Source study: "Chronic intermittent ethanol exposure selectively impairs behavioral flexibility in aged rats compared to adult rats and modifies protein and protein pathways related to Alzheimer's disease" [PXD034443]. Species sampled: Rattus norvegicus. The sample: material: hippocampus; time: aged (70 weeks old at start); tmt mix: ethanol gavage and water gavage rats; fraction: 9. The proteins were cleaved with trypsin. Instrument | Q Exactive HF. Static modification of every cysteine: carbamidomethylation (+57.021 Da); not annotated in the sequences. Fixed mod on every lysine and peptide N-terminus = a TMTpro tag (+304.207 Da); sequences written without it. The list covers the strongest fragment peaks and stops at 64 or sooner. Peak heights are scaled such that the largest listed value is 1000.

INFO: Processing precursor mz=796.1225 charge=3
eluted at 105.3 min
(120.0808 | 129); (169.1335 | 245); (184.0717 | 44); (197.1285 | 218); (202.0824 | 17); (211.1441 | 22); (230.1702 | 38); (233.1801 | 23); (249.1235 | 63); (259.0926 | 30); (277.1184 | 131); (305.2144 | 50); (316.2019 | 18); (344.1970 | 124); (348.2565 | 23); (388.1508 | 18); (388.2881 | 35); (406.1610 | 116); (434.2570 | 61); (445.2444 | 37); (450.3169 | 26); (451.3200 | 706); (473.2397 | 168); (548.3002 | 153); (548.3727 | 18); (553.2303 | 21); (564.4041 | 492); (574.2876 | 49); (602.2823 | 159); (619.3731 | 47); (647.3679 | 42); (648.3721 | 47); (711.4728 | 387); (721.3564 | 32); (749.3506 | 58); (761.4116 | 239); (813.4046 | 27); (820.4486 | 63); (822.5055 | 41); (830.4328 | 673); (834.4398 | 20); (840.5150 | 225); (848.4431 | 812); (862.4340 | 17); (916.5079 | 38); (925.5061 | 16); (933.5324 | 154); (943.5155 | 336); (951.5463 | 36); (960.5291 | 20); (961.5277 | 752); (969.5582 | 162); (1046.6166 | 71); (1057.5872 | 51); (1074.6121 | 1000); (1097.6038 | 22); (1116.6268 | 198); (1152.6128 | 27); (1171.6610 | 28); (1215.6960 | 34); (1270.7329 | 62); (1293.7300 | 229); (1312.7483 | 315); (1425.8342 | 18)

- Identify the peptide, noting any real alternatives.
  ENVNSLLPVFEEFLK [0.99]

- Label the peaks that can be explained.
  451.3200 y1 | 564.4041 y2 | 711.4728 y3 | 840.5150 y4 | 969.5582 y5 | 1116.6268 y6 | 1215.6960 y7 | 1312.7483 y8 | 1425.8342 y9 | 434.2570 b1 | 548.3002 b2 | 647.3679 b3 | 761.4116 b4 | 848.4431 b5 | 961.5277 b6 | 1074.6121 b7 | 1171.6610 b8 | 1270.7329 b9 | 822.5055 y4-H2O | 951.5463 y5-H2O | 830.4328 b5-H2O | 943.5155 b6-H2O | 1057.5872 b7-NH3 | 619.3731 a3 | 820.4486 a5 | 933.5324 a6 | 1046.6166 a7 | 169.1335 PV-CO internal | 184.0717 NS-H2O internal | 197.1285 PV internal | 202.0824 NS internal | 211.1441 LP internal | 249.1235 FE-CO internal | 259.0926 EE internal | 277.1184 FE internal | 344.1970 PVF internal | 388.1508 FEE-H2O internal | 406.1610 FEE internal | 473.2397 PVFE internal | 553.2303 FEEF internal | 602.2823 PVFEE internal | 749.3506 PVFEEF internal | 120.0808 immonium F | 305.2144 cleaved tag

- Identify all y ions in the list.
  y1, y2, y3, y4, y5, y6, y7, y8 and y9.

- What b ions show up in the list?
  b1, b2, b3, b4, b5, b6, b7, b8 and b9.

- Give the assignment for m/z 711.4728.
  mz=711.4728; ion=y3; description=the last 3 residues (FLK), charge 1+

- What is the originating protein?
  Stalled ribosome sensor GCN1 (Gcn1, F1LRI5), residues 1290 to 1304 (not unique: other genes encoding it, 1).